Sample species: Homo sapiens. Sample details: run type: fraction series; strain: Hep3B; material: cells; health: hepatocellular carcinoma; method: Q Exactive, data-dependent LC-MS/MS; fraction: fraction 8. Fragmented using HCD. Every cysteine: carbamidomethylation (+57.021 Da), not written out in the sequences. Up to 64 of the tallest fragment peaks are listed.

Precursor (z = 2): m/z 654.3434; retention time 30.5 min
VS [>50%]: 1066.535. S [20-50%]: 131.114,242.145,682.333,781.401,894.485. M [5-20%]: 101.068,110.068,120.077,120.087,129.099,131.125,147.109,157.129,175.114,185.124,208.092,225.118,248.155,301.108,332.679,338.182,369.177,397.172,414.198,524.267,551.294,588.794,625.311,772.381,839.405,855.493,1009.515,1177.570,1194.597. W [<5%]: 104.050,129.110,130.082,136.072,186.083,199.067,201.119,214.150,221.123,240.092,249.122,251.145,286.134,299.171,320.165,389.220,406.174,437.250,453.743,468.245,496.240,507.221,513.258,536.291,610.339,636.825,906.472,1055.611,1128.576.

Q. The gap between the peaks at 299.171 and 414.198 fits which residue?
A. The spacing comes out at 115.027. That corresponds to aspartate (D), residue mass 115.027.

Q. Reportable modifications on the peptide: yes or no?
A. Negative.

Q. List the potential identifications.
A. {"LQGDLVMNVYR": "99%"}

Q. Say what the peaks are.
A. 299.17: b3; 338.18: y2; 397.17: b4-NH3; 414.20: b4; 437.25: y3; 551.29: y4; 588.79: y10-H2O^2; 682.33: y5; 781.40: y6; 894.49: y7; 1009.52: y8; 1066.54: y9; 1177.57: y10-NH3; 1194.60: y10

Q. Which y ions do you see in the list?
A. y2, y3, y4, y5, y6, y7, y8, y9 and y10.